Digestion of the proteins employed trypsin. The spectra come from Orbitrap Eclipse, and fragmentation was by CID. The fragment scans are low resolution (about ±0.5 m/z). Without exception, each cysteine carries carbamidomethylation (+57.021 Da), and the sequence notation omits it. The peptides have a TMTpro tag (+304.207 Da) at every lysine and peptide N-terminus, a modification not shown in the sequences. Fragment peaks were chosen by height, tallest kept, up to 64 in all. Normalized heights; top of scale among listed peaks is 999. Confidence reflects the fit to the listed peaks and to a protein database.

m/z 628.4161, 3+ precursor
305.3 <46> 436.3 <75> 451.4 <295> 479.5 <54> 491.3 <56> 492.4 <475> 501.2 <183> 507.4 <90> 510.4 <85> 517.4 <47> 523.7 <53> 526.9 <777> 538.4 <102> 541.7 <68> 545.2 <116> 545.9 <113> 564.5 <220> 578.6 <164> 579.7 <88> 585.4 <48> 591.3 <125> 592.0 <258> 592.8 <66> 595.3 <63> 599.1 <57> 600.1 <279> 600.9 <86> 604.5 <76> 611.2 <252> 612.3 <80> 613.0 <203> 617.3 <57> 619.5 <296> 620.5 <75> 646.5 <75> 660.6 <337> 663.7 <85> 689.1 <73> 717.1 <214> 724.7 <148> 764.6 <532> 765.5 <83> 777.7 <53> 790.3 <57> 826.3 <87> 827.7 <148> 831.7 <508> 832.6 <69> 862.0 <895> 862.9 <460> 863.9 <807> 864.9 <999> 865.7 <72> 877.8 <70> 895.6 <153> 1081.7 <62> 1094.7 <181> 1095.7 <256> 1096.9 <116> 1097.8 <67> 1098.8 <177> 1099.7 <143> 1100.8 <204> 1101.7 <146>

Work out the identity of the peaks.
y1: 451.4
y2: 564.5
y3: 663.7
y5: 831.7
y7++: 689.1
y8++: 724.7
b1: 436.3
b2: 507.4
b4++: 526.9
b6++: 611.2
b7++: 660.6
b8++: 717.1
y3-NH3: 646.5
a2: 479.5
y5 isotope: 832.6

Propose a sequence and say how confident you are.
1. MAIKPAVLK, 99%

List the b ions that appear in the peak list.
b1, b2, b4, b6, b7 and b8.

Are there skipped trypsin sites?
Zero missed sites.